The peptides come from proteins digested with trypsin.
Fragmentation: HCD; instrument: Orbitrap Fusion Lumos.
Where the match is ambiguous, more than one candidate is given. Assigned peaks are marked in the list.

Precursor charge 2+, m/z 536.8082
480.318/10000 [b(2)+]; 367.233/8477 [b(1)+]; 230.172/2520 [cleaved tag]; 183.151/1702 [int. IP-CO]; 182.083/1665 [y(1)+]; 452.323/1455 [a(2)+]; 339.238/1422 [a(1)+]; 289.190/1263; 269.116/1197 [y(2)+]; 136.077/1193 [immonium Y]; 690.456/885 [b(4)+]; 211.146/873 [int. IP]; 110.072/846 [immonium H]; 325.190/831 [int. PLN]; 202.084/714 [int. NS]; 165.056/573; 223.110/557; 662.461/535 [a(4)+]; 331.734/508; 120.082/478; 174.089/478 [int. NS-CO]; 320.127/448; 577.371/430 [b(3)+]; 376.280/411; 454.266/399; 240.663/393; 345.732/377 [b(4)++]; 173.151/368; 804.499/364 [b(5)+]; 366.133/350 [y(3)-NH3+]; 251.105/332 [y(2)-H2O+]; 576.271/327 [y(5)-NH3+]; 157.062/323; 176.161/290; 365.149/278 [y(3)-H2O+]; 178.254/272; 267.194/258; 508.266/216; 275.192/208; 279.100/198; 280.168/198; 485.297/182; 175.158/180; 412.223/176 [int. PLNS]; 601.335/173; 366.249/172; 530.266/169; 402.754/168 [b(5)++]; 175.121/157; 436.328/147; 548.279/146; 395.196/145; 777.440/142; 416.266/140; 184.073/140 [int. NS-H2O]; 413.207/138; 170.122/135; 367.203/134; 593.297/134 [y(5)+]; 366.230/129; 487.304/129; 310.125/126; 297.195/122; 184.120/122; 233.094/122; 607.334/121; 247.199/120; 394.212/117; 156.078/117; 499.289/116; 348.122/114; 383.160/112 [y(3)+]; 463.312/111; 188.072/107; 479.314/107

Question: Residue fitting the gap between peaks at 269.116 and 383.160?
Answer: Peak-to-peak difference 114.044; matches asparagine (N), residue mass 114.043.

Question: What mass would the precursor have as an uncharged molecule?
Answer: 1071.602 Da; that is (m/z − 1.00728) times 2.

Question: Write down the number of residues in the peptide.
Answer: A total of 7 residues.

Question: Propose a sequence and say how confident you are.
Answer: [TMT6plex]-HIPLNSY
Confidence: 0.98

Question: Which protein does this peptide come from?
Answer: RNA polymerase, sigma-24 subunit, ECF subfamily (Dhaf_0402, B8G1U6), residues 111 to 117.

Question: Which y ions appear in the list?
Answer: y1, y2, y3 and y5.